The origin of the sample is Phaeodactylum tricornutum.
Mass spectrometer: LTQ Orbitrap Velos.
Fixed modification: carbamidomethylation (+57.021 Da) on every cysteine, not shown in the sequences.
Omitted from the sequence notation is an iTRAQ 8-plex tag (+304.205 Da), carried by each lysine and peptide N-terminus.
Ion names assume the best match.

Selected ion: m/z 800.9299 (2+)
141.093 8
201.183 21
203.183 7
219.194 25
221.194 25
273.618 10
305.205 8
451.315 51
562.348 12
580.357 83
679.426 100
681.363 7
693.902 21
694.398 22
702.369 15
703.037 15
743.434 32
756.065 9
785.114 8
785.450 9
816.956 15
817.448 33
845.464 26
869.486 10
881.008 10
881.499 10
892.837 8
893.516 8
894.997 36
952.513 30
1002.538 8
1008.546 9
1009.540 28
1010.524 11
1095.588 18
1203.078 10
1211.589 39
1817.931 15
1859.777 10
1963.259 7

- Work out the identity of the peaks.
  451.315: y1 +K; 580.357: y2 +E; 679.426: y3 +V; 893.516: y5 +DV; 1008.546: y6 +D; 1095.588: y7 +S; 562.348: y2-H2O; 305.205: intact tag

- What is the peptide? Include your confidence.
  1) NSSDDVVEK - almost certain

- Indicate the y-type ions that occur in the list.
  y1, y2, y3, y5, y6 and y7.

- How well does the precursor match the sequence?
  Theoretical m/z = 800.9355, thus error = -7.0 ppm.